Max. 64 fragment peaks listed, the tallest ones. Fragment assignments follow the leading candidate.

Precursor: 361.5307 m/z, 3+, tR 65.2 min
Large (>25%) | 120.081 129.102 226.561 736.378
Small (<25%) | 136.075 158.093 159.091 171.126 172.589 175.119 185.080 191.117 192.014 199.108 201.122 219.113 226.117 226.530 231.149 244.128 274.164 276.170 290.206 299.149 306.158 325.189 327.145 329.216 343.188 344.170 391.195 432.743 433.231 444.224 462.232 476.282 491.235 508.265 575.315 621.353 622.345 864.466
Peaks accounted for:
175.119,y1
508.265,y3
621.353,y4
736.378,y5
864.466,y6
432.743,y6(2+)
219.113,b2
462.232,b4
575.315,b5
158.093,y1-17
343.188,y2-18
344.170,y2-17
172.589,y2-17(2+)
491.235,y3-17
444.224,b4-18
191.117,a2
244.128,internal-KD
276.170,internal-FK
391.195,internal-FKD
120.081,imm F
159.091,imm W
Candidate: AFKDIFWR
Confidence: 99%
Not ruled out: none close
Chemical formula: C54H75N13O11
Calculated monoisotopic mass: 1081.5709 Da
Cleavages seen: 5 of 7
Neutral mass: 1081.570 Da
Termini: one end was not made by the enzyme
Residues whose order the peaks leave open: A1-F2, F6-W7

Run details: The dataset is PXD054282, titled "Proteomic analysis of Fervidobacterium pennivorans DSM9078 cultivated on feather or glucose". The sample material stems from Fervidobacterium pennivorans DSM 9078. Sample conditions: strain: DSM 9078; genome: CP003260. The digesting enzyme was trypsin. Which instrument? Orbitrap Exploris 480.